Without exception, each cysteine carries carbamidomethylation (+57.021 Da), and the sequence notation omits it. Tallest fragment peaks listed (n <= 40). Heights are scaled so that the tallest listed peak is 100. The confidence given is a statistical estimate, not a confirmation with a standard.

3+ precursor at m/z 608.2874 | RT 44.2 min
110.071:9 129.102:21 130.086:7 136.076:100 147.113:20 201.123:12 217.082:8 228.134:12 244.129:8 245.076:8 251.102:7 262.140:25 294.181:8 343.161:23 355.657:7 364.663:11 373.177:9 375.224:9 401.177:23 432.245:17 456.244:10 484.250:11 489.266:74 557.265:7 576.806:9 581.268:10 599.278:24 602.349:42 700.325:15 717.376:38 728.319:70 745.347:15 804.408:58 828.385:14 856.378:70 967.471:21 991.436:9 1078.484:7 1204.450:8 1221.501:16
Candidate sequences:
1) DERPTEQYSDIGGLDK	confident, 99%
Formula: C76H119N21O31; Error: +1.3 ppm; Cleavages seen: 13 of 15; Taxon: Homo sapiens; Precursor neutral mass: 1821.840 Da
Annotation: 129.10 -> y1-H2O+; 130.09 -> y1-NH3+; 136.08 -> Y immonium; 147.11 -> y1+; 217.08 -> a2+; 228.13 -> internal IGG; 244.13 -> y2-H2O+; 245.08 -> b2+; 251.10 -> internal YS; 262.14 -> y2+; 343.16 -> internal DIGG; 355.66 -> b6-H2O++; 364.66 -> b6++; 375.22 -> y3+; 401.18 -> b3+; 432.25 -> y4+; 484.25 -> internal ERPT; 489.27 -> y5+; 581.27 -> b5-H2O+; 599.28 -> b5+; 602.35 -> y6+; 700.33 -> a6+; 717.38 -> y7+; 728.32 -> b6+; 804.41 -> y8+; 828.39 -> a7+; 856.38 -> b7+; 967.47 -> y9+; 1221.50 -> b10+

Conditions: This one is from Homo sapiens. Recorded for this sample: clinical group: histologically normal; time: adult; material: B cells; extract: basic reversed-phase peptide fractionation; method: basic reversed-phase fractionation, LTQ Orbitrap Elite; fraction: 16. MS/MS fragmentation: HCD.